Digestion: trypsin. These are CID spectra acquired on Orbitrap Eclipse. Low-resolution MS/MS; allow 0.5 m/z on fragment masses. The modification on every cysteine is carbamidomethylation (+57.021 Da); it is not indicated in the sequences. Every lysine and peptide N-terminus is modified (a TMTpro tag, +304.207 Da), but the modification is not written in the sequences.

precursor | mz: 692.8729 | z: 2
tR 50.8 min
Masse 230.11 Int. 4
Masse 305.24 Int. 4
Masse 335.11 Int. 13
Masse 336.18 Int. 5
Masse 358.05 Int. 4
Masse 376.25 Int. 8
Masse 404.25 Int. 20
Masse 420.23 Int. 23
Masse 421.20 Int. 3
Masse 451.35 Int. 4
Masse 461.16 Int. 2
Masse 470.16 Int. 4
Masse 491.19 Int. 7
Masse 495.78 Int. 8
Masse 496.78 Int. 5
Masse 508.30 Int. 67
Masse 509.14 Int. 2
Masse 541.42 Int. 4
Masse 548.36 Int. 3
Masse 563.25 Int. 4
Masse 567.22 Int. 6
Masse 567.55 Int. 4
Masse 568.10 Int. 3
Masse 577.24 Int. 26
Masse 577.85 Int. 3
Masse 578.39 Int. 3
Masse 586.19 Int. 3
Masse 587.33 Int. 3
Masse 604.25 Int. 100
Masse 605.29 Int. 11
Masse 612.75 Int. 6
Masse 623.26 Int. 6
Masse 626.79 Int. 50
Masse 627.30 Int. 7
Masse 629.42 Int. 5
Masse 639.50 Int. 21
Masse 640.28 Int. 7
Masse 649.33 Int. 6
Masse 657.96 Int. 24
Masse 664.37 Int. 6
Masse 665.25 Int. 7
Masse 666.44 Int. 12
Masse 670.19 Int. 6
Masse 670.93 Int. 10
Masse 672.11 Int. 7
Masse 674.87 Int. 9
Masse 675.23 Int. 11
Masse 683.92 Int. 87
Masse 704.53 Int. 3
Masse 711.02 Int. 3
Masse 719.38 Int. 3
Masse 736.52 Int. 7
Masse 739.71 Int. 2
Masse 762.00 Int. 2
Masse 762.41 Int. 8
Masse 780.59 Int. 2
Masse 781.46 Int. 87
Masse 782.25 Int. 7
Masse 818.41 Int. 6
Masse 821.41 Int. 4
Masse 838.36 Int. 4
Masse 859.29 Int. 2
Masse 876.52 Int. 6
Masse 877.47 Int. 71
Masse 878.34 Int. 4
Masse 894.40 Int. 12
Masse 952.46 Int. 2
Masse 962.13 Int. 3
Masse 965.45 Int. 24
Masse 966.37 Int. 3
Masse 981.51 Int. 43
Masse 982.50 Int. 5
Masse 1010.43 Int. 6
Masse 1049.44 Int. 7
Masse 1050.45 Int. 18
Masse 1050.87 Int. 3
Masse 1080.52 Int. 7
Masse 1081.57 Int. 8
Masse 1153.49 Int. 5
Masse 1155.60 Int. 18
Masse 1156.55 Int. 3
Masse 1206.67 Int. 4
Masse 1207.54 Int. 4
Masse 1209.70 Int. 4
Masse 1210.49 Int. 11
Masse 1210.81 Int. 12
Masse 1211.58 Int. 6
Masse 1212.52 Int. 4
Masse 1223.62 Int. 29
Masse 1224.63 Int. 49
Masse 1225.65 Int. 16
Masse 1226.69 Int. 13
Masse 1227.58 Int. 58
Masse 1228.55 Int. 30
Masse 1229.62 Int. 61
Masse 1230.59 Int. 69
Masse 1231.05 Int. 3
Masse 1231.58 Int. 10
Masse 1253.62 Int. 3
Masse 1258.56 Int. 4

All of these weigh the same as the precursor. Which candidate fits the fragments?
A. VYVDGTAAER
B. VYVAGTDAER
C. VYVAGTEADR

A. In terms of matched b and y ions, the counts are 13 for A, 10 for B and 8 for C.

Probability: 0.99
Identified fragments: 604.25 -> y6, 719.38 -> y7, 818.41 -> y8, 981.51 -> y9, 404.25 -> b1, 567.22 -> b2, 666.44 -> b3, 781.46 -> b4, 838.36 -> b5, 1010.43 -> b7, 1081.57 -> b8, 1210.81 -> b9, 376.25 -> a1, 683.92 -> precursor-H2O++, 605.29 -> y6 isotope, 982.50 -> y9 isotope